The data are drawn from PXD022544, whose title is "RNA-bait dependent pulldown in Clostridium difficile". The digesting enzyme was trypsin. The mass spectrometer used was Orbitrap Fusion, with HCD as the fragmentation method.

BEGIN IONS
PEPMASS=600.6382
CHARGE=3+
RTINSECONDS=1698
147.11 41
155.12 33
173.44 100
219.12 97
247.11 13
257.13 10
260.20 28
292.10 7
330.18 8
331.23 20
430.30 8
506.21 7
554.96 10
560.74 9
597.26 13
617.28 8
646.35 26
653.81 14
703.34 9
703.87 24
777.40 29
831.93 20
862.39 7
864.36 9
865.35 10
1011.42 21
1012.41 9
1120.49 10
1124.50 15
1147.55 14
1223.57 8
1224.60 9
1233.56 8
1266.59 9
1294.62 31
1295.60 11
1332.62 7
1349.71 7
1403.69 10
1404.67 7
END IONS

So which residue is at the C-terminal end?
K, that is, lysine.

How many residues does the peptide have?
15 residues in total.

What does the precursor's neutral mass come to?
Using (m/z − 1.00728) × 3, the mass is 1798.893 Da.

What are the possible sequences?
  M[+15.9949]VFDAYRENDLVAIK [99%]

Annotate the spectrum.
147.11 y1, 219.12 a2, 247.11 b2, 260.20 y2, 330.18 b3-64, 331.23 y3, 430.30 y4, 506.21 b8-17^2, 646.35 y11^2, 703.87 y12^2, 777.40 y13^2, 1011.42 b8-17

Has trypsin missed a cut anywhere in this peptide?
1; cleavage was missed after R7.

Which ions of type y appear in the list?
y1, y2, y3, y4, y11, y12 and y13.

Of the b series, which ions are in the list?
b2.

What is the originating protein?
Glucokinase, ROK family (CD630_24590, Q182E6), residues 220 to 234.